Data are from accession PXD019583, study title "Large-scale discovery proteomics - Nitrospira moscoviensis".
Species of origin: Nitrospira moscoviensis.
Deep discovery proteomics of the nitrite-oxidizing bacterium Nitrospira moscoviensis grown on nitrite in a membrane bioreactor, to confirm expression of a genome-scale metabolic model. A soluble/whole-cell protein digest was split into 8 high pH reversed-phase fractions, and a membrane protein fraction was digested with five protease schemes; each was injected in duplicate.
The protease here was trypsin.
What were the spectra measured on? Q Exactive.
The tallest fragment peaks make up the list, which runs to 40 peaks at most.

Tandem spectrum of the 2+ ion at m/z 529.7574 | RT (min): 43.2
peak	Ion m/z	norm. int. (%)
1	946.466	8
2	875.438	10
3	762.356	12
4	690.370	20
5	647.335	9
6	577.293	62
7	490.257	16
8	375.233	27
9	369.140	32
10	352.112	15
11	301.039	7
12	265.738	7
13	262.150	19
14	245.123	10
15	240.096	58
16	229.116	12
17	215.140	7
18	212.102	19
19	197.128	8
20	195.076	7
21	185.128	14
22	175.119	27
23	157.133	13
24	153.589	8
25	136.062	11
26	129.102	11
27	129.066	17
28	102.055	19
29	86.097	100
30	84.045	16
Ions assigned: 84.045 a1, 86.097 imm L/I, 102.055 imm E, 175.119 y1, 212.102 a2, 229.116 internal DI, 240.096 b2, 245.123 y2-17, 262.150 y2, 352.112 b3-17, 369.140 b3, 375.233 y3, 490.257 y4, 577.293 y5, 690.370 y6
Best candidate: (pyro)-QQEISDISR (0.99)
Formula: C43H71N13O18; Calculated mass: 1057.5040 Da; Error: -3.5 ppm; Bonds covered: 7 of 8; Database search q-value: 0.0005; Organism: Nitrospira moscoviensis; Precursor neutral mass: 1057.500 Da; Order not shown by the fragments: Q1-Q2